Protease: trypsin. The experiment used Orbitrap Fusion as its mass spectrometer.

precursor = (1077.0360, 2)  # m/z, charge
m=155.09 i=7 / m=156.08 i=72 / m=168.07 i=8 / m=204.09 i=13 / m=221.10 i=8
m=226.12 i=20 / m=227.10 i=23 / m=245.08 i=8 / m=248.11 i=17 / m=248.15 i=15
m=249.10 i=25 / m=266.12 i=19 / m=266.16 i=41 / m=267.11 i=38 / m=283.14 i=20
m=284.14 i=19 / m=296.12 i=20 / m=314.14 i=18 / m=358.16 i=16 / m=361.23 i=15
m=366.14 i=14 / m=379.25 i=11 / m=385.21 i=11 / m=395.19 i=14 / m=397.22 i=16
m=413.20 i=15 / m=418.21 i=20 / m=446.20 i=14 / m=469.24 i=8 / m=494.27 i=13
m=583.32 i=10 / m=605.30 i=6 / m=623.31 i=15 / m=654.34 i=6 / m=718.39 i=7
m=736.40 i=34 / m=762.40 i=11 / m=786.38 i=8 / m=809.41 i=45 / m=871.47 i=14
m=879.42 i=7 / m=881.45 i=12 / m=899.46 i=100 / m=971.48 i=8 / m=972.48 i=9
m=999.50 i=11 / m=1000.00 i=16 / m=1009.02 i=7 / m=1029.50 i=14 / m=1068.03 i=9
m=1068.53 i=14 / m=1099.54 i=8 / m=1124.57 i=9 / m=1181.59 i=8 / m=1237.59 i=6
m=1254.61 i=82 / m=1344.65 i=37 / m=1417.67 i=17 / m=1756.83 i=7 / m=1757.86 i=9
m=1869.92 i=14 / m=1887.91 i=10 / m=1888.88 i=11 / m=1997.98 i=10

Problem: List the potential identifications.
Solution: HKLDELYPQGYPESVIQH
Confidence: 0.99

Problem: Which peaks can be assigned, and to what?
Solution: y1 = 156.08, int PQ = 226.12, int PE = 227.10, int DE = 245.08, b2-H2O = 248.15, y2-H2O = 266.12, b2 = 266.16, y2-NH3 = 267.11, int PQG = 283.14, y2 = 284.14, int PES-H2O = 296.12, int PES = 314.14, int LDE = 358.16, b3-H2O = 361.23, b3 = 379.25, y3 = 397.22, int PESV = 413.20, int YPQG = 446.20, b4 = 494.27, y5 = 583.32, b5-H2O = 605.30, b5 = 623.31, int PESVIQ = 654.34, b6-H2O = 718.39, b6 = 736.40, y7 = 809.41, a7 = 871.47, b7-H2O = 881.45, b7 = 899.46, y8 = 972.48, b17++ = 999.50, y17-NH3++ = 1000.00, y9 = 1029.50, parent-H2O++ = 1068.03, parent-NH3++ = 1068.53, b9 = 1124.57, b10 = 1181.59, y11-NH3 = 1237.59, y11 = 1254.61, b11 = 1344.65, y12 = 1417.67, b15 = 1756.83, b16 = 1869.92, y16 = 1887.91, b17 = 1997.98

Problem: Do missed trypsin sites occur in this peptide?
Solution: 1 found, after K2.

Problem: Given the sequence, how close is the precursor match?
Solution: Calculation gives m/z 1077.0367, hence an error of -0.7 ppm.

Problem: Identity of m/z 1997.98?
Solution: Assignment for m/z 1997.98: b17, i.e. the first 17 residues (HKLDELYPQGYPESVIQ), charge 1+.

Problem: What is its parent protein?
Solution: Mesothelin (MSLN, Q13421), residues 354 to 371.